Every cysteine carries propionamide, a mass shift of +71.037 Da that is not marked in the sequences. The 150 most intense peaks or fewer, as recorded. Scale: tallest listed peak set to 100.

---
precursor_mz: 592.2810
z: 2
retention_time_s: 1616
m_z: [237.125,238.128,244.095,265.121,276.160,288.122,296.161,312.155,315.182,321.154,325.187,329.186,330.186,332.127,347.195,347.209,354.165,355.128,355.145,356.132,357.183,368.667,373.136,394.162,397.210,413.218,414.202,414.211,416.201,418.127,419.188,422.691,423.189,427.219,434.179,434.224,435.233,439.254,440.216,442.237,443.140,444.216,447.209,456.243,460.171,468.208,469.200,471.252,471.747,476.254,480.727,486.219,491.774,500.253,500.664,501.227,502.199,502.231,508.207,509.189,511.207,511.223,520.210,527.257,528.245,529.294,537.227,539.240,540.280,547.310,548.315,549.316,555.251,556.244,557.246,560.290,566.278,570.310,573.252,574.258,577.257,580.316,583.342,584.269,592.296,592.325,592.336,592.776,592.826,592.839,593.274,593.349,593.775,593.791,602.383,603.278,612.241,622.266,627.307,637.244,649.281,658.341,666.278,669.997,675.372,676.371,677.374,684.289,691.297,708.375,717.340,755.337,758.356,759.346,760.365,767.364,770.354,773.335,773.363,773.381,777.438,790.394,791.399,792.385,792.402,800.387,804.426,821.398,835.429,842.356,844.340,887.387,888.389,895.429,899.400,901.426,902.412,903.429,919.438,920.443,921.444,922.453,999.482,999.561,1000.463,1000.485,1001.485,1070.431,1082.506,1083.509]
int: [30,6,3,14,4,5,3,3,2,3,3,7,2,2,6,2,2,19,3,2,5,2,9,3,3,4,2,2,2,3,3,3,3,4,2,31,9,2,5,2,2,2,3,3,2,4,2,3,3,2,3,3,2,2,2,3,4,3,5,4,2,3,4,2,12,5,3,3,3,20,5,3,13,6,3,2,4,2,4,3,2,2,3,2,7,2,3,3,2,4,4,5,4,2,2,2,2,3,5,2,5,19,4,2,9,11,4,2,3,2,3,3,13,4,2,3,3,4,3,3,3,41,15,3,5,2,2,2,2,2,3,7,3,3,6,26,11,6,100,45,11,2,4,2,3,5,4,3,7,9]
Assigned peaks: y(3) (347.195), y(4) (434.224), y(5) (547.310), y(6) (675.372), y(7) (790.394), y(8) (919.438), y(9) (1082.506), b(2) (265.121), b(3) (394.162), b(4) (509.189), b(5) (637.244), y(3)-H2O (329.186), y(5)-H2O (529.294), y(6)-NH3 (658.341), y(7)-NH3 (773.363), y(8)-H2O (901.426), y(8)-NH3 (902.412), a(2) (237.125), DQ internal (244.095), SEA internal (288.122), EDQ-H2O internal (355.128), EDQ internal (373.136), EDQL internal (486.219), a(2)+i (238.128), y(3)-H2O+i (330.186), EDQ-H2O internal+i (356.132), y(5)+i (548.315), y(5)+2i (549.316), y(7)+i (791.399), y(7)+2i (792.402), y(8)+i (920.443), y(8)+2i (921.444), y(8)+3i (922.453), y(9)+i (1083.509)
ID: TYEDQLSEAK (99%)
Mods: none
Calculated monoisotopic mass: 1182.5404 Da
Cleavages seen: 7 of 9
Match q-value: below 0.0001
Protein: Myosin-7B (MYH7B, A7E2Y1)
Position in protein: 1300-1309
Taxon: Homo sapiens
Observed mass: 1182.547 Da
Order not shown by the fragments: E8-K10

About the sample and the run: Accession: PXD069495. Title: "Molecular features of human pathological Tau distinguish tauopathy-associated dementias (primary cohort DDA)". Organism(s): Homo sapiens. Recorded for this sample: material: cerebral cortex; clinical group: Alzheimer disease; extract: sarkosyl-insoluble fraction. Proteolysis: trypsin. What were the spectra measured on? timsTOF Pro.